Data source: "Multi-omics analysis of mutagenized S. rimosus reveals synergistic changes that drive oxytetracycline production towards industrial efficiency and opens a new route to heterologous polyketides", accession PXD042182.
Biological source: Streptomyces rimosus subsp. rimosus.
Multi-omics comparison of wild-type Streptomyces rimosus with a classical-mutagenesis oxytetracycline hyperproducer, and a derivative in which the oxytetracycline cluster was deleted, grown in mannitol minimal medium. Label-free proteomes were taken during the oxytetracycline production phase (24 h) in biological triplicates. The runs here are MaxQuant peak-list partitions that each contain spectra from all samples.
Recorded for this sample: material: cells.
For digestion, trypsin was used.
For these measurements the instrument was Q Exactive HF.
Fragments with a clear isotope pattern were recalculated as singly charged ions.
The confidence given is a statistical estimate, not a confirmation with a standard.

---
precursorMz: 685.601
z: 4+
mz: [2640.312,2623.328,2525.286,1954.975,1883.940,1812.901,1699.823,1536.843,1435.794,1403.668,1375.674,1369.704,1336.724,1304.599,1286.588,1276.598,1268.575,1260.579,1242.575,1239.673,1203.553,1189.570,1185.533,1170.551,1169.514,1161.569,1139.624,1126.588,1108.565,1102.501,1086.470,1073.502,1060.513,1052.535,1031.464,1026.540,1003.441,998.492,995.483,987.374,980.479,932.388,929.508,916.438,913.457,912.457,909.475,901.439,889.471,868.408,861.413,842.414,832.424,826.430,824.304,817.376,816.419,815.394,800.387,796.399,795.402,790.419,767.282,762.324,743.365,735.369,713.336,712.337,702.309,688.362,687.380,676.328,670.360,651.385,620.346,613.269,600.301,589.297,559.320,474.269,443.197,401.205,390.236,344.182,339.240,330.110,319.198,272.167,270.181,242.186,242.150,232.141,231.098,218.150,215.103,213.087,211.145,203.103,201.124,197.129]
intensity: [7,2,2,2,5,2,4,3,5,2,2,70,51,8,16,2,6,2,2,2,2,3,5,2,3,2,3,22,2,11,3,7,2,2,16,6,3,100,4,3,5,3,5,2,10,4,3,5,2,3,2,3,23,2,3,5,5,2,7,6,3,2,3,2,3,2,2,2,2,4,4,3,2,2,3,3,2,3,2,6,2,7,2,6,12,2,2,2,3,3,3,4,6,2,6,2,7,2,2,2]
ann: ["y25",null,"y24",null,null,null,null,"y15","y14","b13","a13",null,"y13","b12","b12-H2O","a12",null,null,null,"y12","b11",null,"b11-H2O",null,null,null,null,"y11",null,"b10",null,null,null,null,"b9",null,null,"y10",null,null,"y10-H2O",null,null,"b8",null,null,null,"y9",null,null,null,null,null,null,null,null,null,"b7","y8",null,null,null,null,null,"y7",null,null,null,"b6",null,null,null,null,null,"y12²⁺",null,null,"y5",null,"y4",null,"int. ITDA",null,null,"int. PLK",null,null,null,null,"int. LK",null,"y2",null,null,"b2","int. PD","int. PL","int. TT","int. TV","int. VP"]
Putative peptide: VDESDRITDATTVPLKPTGGPDLEGR
Match confidence: high
Modifications: none
Molecular formula: C115H191N33O44
Calculated monoisotopic mass: 2738.3723 Da
Bond coverage: 19 of 25
Organism: Streptomyces rimosus
Order not shown by the fragments: E3-R6, G20-P21, L23-E24, G25-R26